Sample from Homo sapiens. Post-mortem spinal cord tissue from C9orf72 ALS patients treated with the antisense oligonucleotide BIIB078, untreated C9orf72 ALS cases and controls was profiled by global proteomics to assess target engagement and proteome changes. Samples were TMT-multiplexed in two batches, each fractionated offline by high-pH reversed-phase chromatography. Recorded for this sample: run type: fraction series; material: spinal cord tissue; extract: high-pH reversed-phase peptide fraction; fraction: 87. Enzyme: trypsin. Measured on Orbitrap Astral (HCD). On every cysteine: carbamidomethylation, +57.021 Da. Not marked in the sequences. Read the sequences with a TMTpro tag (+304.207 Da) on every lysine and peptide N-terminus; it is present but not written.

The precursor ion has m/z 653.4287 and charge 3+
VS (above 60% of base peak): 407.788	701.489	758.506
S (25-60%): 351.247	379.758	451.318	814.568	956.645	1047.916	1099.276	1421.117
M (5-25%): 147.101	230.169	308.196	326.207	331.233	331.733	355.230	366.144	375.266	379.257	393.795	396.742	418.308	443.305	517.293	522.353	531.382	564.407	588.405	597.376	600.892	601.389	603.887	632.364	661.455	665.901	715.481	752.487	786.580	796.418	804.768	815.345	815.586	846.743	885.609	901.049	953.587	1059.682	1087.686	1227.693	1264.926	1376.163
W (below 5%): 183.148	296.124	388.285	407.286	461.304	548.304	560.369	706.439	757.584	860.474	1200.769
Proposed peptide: ILGLLAAMLPPLK [0.99]
Mods: only the fixed ones; Molecular formula: C81[13C]14H166N16[15N]4O20S; Calculated monoisotopic mass: 1957.2659 Da; Precursor mass error: -0.8 ppm; Explained intensity: 46%; Backbone bonds with an ion: 11 of 12; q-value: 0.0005; Source protein: Zinc finger ZZ-type and EF-hand domain-containing protein 1 (ZZEF1, O43149); Protein positions: 2089-2101; Organism: Homo sapiens; Neutral mass: 1957.264 Da
What each peak is:
451.32: y1
564.41: y2
661.46: y3
331.23: y3 2+
758.51: y4
379.76: y4 2+
531.38: b2
588.41: b3
701.49: b4
814.57: b5
885.61: b6
956.65: b7
1087.69: b8
1200.77: b9
786.58: a5
308.20: internal LPP